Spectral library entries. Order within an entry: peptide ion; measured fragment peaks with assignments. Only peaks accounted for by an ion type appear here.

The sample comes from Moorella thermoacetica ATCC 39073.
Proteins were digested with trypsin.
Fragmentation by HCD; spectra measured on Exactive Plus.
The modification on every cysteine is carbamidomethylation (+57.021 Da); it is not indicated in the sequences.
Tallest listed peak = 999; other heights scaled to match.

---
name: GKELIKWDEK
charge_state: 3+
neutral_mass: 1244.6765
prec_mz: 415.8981
peak_mz: [129.103, 86.097, 147.113, 258.145, 130.087, 276.156, 186.124, 577.263, 102.056, 159.092, 705.359, 88.040, 428.252, 315.166, 169.098, 130.066, 297.156, 391.180]
int: [999, 993, 230, 176, 174, 124, 107, 102, 99, 75, 60, 60, 60, 49, 42, 41, 38, 35]
assignment: ["y1-18", "Imm-L/I", "y1", "y2-18", "y1-17", "y2", "b2", "y4", "Imm-E", "Imm-W", "y5", "Imm-D", "b4", "b3", "b2-17", "y2-17(2+)", "b3-18", "y3"]
Match confidence: 0.99

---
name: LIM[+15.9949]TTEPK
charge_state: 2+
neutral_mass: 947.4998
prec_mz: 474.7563
peak_mz: [86.097, 199.180, 244.165, 658.340, 722.338, 227.175, 575.304, 129.102, 70.066, 84.081, 226.155, 249.090, 355.197, 418.214, 147.113, 479.181, 771.423, 374.210, 704.331, 835.419, 261.126, 74.061, 130.086, 386.216, 352.667, 373.207, 84.045, 102.055, 409.207, 101.108]
int: [999, 679, 392, 241, 239, 137, 126, 100, 86, 83, 60, 55, 47, 47, 44, 31, 31, 29, 26, 25, 25, 21, 20, 20, 17, 17, 13, 13, 12, 12]
assignment: ["Imm-L/I", "a2", "y2", "y6-64", "y6", "b2", "y5", "y1-18", "Imm-P", "Imm-K-17", "y2-18", "int. M[+15.9949]T", "y3-18", "y7(2+)", "y1", "int. M[+15.9949]TTE", "y7-64", "b3", "y6-18", "y7", "int. IM[+15.9949]", "Imm-T", "y1-17", "y7-64(2+)", "y6-18(2+)", "y3", "Imm-E-18", "Imm-E", "y7-18(2+)", "Imm-K"]
Match confidence: 0.99